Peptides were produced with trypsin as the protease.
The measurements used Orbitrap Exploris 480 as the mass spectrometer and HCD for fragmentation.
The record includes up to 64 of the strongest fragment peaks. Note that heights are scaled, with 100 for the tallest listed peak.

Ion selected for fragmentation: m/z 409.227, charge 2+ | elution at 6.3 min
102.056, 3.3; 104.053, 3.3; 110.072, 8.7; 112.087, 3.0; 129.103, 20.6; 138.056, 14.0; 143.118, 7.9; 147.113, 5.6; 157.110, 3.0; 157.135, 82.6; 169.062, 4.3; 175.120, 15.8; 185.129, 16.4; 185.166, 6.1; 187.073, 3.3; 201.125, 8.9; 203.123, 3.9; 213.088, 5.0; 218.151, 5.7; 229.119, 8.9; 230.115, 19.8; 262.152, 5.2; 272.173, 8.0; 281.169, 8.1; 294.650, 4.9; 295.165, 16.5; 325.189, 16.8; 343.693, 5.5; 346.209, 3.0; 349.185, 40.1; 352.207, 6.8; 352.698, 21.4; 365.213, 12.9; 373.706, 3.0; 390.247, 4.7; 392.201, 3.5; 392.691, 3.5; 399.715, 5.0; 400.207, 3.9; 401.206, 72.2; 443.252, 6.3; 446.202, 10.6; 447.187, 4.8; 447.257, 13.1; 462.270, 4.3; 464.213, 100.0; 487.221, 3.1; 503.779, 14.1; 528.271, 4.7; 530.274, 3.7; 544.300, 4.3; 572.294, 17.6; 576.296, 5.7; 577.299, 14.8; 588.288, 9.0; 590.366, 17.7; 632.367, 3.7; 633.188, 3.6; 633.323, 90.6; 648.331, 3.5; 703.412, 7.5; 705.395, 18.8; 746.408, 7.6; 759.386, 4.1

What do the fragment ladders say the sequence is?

Precursor at m/z 409.227 and 2+, hence neutral mass 816.439 Da.

From the C-terminus, the y series, with water plus one proton (19.018) as its origin:
y1 147.113: +128.095 = K
y2 218.151: +71.038 = A
y3 346.209: +128.058 = Q
y4 447.257: +101.048 = T
y5 576.296: +129.039 = E
y6 633.323: +57.027 = G
y7 746.408: +113.085 = L/I
From the last y ion to the intact peptide (MH+): 71.04 = A

Calculated mass 816.434 Da; matched peptide ALGETQAK. Caveat: nothing in these steps tells L from I.

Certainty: 0.99
Labelled peaks:
y1 147.11
y2 218.15
y3 346.21
y4 447.26
y5 576.30
y6 633.32
y7 746.41
y7(2+) 373.71
b2 185.13
y1-H2O 129.10
y2-NH3 201.13
a2 157.14
int LGET 401.21
imm. E 102.06